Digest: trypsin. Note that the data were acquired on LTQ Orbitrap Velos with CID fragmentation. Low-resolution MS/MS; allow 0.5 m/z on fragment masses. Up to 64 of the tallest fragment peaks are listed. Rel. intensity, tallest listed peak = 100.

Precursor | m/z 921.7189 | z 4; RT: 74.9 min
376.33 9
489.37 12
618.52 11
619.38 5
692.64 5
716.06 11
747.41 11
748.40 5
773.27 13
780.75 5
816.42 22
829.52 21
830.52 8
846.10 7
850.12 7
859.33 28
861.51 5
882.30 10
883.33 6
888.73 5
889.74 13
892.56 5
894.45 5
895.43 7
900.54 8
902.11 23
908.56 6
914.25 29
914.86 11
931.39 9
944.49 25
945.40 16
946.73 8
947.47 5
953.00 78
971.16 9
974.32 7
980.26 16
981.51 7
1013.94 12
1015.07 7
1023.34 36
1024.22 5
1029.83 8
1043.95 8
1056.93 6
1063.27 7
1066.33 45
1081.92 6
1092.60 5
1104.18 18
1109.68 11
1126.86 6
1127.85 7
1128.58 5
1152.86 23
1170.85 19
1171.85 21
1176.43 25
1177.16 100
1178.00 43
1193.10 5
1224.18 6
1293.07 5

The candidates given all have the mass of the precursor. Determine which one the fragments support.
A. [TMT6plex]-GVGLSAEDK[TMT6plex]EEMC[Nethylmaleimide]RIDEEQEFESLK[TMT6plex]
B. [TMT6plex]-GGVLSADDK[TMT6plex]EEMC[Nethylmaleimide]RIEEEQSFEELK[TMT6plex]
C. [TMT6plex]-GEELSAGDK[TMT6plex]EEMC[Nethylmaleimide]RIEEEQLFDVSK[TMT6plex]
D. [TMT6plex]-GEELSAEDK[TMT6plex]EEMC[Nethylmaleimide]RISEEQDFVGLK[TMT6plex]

Pick B, [TMT6plex]-GGVLSADDK[TMT6plex]EEMC[Nethylmaleimide]RIEEEQSFEELK[TMT6plex]. Compare the matched b and y ions: 14 for A, 24 for B, 7 for C and 11 for D.

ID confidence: very high, 99%
Peak assignments: 376.33 -> y1 | 489.37 -> y2 | 618.52 -> y3 | 747.41 -> y4 | 894.45 -> y5 | 1109.68 -> y7 | 1063.27 -> y14²⁺ | 914.25 -> y17³⁺ | 829.52 -> b7 | 944.49 -> b8 | 716.06 -> b10²⁺ | 846.10 -> b12²⁺ | 773.27 -> b16³⁺ | 816.42 -> b17³⁺ | 859.33 -> b18³⁺ | 902.11 -> b19³⁺ | 1066.33 -> b23³⁺ | 1092.60 -> y7-NH3 | 619.38 -> y3+i | 748.40 -> y4+i | 830.52 -> b7+i | 945.40 -> b8+i